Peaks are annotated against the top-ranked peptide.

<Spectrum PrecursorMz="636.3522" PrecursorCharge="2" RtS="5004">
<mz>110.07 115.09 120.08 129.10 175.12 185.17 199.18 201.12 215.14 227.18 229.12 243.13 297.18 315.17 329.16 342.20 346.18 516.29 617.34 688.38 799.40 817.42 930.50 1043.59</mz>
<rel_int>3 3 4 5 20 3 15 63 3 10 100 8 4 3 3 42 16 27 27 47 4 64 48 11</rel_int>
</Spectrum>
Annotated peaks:
175.12 y1 +R
346.18 y4 +GGG
516.29 y6 +GL
617.34 y7 +T
688.38 y8 +A
817.42 y9 +E
930.50 y10 +L
1043.59 y11 +L
229.12 b2 +DL
342.20 b3 +L
329.16 y4-NH3
799.40 y9-H2O
201.12 a2
199.18 int. LL-CO
215.14 int. LE-CO
227.18 int. LL
243.13 int. LE
Rank 1: DLLLEATGLGGGR
Chance of being right: 99%
Elemental formula: C54H94N16O19; Calculated mass: 1270.6881 Da; Cleavages seen: 8 of 12; Precursor neutral mass: 1270.690 Da; Residues the ladder does not order: D1-L2, G8-L9

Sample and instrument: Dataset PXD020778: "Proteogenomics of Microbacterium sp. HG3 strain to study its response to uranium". The analysed material came from Microbacterium sp. Sample conditions: strain: HG3. Proteins were digested with trypsin. What were the spectra measured on? Q Exactive HF.